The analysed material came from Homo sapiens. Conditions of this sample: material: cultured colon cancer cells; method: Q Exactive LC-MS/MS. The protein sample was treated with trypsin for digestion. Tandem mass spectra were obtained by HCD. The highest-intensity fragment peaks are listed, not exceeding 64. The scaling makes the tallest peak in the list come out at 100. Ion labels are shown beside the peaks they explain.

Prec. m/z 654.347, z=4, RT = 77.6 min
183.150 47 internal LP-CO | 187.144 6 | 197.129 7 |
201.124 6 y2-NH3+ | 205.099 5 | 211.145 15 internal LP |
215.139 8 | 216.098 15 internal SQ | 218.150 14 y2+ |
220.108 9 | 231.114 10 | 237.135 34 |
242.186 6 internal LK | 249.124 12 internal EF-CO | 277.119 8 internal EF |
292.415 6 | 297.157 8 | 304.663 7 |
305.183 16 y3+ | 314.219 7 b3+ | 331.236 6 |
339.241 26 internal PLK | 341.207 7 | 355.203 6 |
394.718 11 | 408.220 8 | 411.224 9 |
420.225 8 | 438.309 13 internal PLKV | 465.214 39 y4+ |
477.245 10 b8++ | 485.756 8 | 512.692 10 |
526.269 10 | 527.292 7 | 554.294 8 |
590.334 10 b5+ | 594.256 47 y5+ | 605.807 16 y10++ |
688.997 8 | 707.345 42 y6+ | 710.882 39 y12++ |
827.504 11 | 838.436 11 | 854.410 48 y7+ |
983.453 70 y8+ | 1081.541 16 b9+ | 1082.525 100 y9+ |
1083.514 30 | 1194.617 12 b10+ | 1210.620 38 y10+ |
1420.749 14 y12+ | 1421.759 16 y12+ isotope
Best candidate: KGKEFEFSQLPLKVEFLEC[Carbamidomethyl]SAK
Chance of being right: 0.99
Elemental formula: C120H188N28O35S
Protein's organism: Homo sapiens
Observed mass: 2613.359 Da